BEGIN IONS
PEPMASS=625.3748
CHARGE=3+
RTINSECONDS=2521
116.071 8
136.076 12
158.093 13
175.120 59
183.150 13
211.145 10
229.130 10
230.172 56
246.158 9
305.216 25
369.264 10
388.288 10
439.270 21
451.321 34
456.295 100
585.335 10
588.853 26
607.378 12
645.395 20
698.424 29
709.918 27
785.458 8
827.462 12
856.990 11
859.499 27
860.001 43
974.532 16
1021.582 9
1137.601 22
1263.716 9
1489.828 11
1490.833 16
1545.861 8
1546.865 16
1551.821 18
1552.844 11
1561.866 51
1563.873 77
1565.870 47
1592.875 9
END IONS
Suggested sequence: [TMTpro]-K[TMTpro]YFELEPLAR
Assignment confidence: 99%
Also possible: none
Modifications: a TMTpro tag on the N-terminus and a TMTpro tag on K1; Chemical formula: C76[13C]14H142N16[15N]4O22; Theoretical neutral mass: 1873.0959 Da; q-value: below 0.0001; Source protein: ADP-ribosylation factor-like protein 15 (Arl15, Q8BGR6); Stretches of unproven order: P7-L8
Assigned peaks: 175.120 (y1) | 246.158 (y2) | 456.295 (y4) | 585.335 (y5) | 698.424 (y6) | 827.462 (y7) | 974.532 (y8) | 1137.601 (y9) | 369.264 (b1^2) | 588.853 (b4^2) | 645.395 (b5^2) | 709.918 (b6^2) | 158.093 (y1-17) | 229.130 (y2-17) | 439.270 (y4-17) | 183.150 (internal PL-28) | 211.145 (internal PL) | 136.076 (immonium Y) | 305.216 (tag ion)

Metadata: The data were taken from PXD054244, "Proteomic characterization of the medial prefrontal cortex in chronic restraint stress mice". Sample origin: Mus musculus. Experimental condition: material: medial prefrontal cortex. Enzyme: trypsin. Tandem mass spectra were obtained on Orbitrap Fusion Lumos.